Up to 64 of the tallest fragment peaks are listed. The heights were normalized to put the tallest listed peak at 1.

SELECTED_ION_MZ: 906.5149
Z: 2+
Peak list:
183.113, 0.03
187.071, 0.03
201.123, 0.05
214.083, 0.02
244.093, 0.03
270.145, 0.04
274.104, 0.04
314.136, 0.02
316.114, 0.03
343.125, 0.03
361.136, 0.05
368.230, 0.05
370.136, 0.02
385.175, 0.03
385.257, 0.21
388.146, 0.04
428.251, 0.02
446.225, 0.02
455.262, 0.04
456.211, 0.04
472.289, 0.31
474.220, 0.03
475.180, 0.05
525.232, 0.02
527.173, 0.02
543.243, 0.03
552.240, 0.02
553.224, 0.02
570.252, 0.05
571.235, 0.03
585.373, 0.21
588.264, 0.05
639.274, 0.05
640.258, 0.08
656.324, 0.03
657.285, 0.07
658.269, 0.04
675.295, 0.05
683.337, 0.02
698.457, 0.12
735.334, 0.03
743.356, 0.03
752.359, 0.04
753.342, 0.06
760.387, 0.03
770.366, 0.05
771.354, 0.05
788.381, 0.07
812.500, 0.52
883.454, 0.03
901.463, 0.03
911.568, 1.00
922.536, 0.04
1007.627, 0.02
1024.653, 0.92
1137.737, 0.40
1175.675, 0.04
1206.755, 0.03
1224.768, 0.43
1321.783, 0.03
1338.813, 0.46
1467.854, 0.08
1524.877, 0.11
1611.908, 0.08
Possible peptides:
1. LSSGENSLIVNILSPIR | high
PTMs: none | Formula: C79H138N22O26 | Theoretical neutral mass: 1811.0153 Da | Precursor mass error: -0.0 ppm | Intensity explained: 89% | Protein match: Acetyl-CoA carboxylase, mitochondrial (HFA1, P32874) | Position in protein: 1261-1277 | Taxon: Saccharomyces cerevisiae | Precursor neutral mass: 1811.015 Da
Identified fragments:
b2-H2O	183.113
internal-GE	187.071
b2	201.123
internal-EN	244.093
b3-H2O	270.145
internal-SGE	274.104
internal-SSGE	361.136
y3-NH3	368.230
y3	385.257
internal-SGEN	388.146
internal-NSLI	428.251
a5	446.225
y4-NH3	455.262
b5-H2O	456.211
y4	472.289
b5	474.220
b6-H2O	570.252
b6-NH3	571.235
y5	585.373
b6	588.264
b7-H2O	657.285
b7-NH3	658.269
b7	675.295
y6	698.457
a8	760.387
b8-H2O	770.366
b8-NH3	771.354
b8	788.381
y7	812.500
b9-H2O	883.454
b9	901.463
y8	911.568
y9-NH3	1007.627
y9	1024.653
y10	1137.737
y11-H2O	1206.755
y11	1224.768
y12-NH3	1321.783
y12	1338.813
y13	1467.854
y14	1524.877
y15	1611.908

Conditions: Sample: Saccharomyces cerevisiae. Recorded for this sample: material: affinity pull-down eluate. Proteolysis: trypsin. MS/MS acquired on Orbitrap Fusion Lumos. Note that fragments of known charge are reported as if singly charged.